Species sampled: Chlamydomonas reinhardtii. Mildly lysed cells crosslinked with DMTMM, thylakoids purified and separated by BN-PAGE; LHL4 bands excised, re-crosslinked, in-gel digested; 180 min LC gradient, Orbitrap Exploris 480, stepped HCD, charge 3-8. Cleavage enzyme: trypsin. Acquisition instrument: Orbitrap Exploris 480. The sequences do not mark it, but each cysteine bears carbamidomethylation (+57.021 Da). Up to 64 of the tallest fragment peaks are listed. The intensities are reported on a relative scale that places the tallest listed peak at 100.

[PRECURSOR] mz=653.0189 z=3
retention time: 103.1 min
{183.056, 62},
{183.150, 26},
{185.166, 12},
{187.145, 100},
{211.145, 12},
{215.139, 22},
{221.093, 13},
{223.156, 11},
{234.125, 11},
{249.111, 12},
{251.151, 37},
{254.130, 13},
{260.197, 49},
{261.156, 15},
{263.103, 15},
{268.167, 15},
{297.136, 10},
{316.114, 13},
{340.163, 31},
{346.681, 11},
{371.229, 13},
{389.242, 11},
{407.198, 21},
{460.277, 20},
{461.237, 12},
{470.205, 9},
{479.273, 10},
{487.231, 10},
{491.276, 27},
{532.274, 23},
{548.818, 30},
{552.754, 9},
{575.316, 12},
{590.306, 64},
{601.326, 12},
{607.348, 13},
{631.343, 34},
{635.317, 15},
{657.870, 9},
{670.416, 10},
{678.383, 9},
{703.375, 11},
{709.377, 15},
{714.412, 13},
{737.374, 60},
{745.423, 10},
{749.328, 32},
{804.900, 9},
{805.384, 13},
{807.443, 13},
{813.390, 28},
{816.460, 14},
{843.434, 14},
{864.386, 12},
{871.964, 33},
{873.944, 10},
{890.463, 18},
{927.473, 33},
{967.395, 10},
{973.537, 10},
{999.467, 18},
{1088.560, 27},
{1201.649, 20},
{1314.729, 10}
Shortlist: {"TIEGELLLDEVEKELAR": "99%"}
Modifications: none
Elemental formula: C85H145N21O31
Mass error: -3.4 ppm
Bond coverage: 8 of 16
Stretches of unproven order: T1-I2, G4-E5, E10-V11, E12-R17
Annotation:
187.145,a2
215.139,b2
316.114,int(EGE)
371.229,int(KEL)
601.326,y10 2+
657.870,y11 2+
714.412,y12 2+
745.423,y6
807.443,y14 2+
871.964,y15 2+
973.537,y8
1088.560,y9
1201.649,y10
1314.729,y11